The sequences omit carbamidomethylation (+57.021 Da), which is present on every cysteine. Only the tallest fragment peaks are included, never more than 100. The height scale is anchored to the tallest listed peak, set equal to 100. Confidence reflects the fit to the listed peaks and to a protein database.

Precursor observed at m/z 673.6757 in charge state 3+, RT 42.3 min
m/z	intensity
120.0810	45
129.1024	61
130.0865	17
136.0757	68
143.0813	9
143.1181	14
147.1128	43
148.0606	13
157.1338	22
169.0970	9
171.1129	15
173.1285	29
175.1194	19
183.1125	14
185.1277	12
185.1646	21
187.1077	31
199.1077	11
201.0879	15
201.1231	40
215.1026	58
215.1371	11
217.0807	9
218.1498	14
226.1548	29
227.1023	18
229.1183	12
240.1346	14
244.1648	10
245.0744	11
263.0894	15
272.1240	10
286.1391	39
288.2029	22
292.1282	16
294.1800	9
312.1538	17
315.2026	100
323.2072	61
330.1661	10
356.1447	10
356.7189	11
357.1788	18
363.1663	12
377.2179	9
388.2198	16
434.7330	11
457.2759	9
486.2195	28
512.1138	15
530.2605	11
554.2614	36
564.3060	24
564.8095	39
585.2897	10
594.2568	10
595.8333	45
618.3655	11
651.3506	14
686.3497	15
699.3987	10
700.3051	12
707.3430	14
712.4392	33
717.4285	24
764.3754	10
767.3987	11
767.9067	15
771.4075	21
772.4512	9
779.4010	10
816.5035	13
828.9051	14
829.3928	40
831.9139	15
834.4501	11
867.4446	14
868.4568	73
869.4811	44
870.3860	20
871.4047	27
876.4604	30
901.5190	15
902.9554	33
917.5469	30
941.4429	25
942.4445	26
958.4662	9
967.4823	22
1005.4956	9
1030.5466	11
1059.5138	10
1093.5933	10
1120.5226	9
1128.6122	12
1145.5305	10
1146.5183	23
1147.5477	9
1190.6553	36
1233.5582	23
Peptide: AE(me)AAEVDEPPKPPPFDPAK (prob. 0.85)
Share of listed intensity explained: 43% | Cleavages seen: 13 of 18 | Observed mass: 2018.005 Da | Order not shown by the fragments: A1-E2, P10-K11, P13-D16
Ion assignments: y_3+ at 315.2026; y_8+ at 868.4568; y_1-H2O+ at 129.1024; int PPK at 323.2072; b_2+ at 215.1026; y_11++ at 595.8333; immonium F at 120.0810; y_1+ at 147.1128; y_2-NH3+ at 201.1231; b_3+ at 286.1391; y_11+ at 1190.6553; int PPPFD at 554.2614; y_17++ at 902.9554; a_2+ at 187.1077; b_5+ at 486.2195; y_7+ at 771.4075; b_4+ at 357.1788; y_1-NH3+ at 130.0865; y_15++ at 831.9139; y_14++ iso1 at 767.9067; y_16++ at 867.4446; y_2+ at 218.1498; y_12-H2O++ at 651.3506; b_7+ at 700.3051; y_8++ at 434.7330; y_14++ at 767.3987; b_6+ at 585.2897; int AAE at 272.1240; y_10+ at 1093.5933

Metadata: Digestion was done with trypsin. MS/MS fragmentation: HCD.